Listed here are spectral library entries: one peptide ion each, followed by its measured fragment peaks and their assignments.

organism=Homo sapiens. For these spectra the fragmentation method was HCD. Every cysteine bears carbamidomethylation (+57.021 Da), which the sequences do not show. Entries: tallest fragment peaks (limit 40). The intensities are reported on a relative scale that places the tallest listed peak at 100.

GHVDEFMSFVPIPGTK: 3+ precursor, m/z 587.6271
120.081	15	imm. F
127.087	16	?
129.102	5	y1-H2O
130.065	3	?
132.081	4	?
132.102	4	?
147.113	6	y1
159.092	9	?
169.134	5	?
171.113	10	?
183.149	6	?
187.087	11	?
189.123	6	?
195.088	7	b2
199.180	4	?
207.113	4	?
217.137	5	?
240.134	4	?
248.161	4	y2
256.129	5	internal PGT
258.160	30	y5²⁺
272.176	7	?
286.155	100	?
294.156	4	b3
300.170	6	?
302.207	16	?
305.182	5	y3
384.224	7	y4-H2O
399.239	6	?
402.235	64	y4
409.183	4	b4
538.225	10	b5
612.371	25	y6
657.301	3	a6
685.294	15	b6
816.334	5	b7
885.357	11	b8-H2O
903.366	7	b8
945.548	4	y9
1050.432	5	b9
Est. probability: 99%

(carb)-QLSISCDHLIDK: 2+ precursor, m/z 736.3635
129.066	7	?
129.102	9	y1-H2O
144.077	28	a1
147.113	14	y1
172.072	100	b1
173.128	8	?
214.155	8	?
227.176	7	internal LI
240.134	19	?
262.140	18	y2
284.124	20	?
285.156	30	b2
337.151	19	?
354.177	25	b3-H2O
355.163	14	b3-NH3
372.189	8	b3
375.224	9	y3
397.208	31	?
482.297	9	?
488.308	11	y4
492.283	7	?
500.156	10	internal SCDH
510.292	31	?
585.246	11	?
595.381	13	?
613.240	26	?
623.377	14	?
625.367	19	y5
700.273	11	?
726.324	20	?
740.393	8	y6
813.365	16	?
841.351	10	?
900.424	13	y7
926.443	15	?
987.456	53	y8
1041.465	8	?
1100.539	13	y9
1187.575	34	y10
1300.652	16	y11
Est. probability: 99%